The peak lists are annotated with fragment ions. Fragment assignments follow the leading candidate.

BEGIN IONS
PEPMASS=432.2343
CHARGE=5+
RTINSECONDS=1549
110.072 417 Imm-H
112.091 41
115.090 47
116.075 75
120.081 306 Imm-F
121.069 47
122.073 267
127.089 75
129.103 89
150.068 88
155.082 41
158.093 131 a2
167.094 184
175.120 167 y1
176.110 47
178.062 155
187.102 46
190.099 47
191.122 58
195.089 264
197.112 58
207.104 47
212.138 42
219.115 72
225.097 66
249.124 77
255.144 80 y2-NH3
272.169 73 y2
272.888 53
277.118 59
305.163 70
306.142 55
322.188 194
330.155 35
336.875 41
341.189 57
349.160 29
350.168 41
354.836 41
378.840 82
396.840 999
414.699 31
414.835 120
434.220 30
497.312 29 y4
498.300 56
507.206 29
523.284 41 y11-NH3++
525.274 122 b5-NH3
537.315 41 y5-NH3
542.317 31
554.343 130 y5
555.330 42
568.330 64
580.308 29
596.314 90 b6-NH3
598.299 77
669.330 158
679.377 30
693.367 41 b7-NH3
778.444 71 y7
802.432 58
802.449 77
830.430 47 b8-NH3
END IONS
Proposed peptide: QGSIRAPHFTGGGISHGPKPR, 0.90
Modified residues: none | Monoisotopic mass: 2156.1352 Da

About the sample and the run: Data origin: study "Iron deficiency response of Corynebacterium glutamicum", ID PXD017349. Species: Corynebacterium glutamicum ATCC 13032. Digestion protease: trypsin. Acquired on TripleTOF 6600.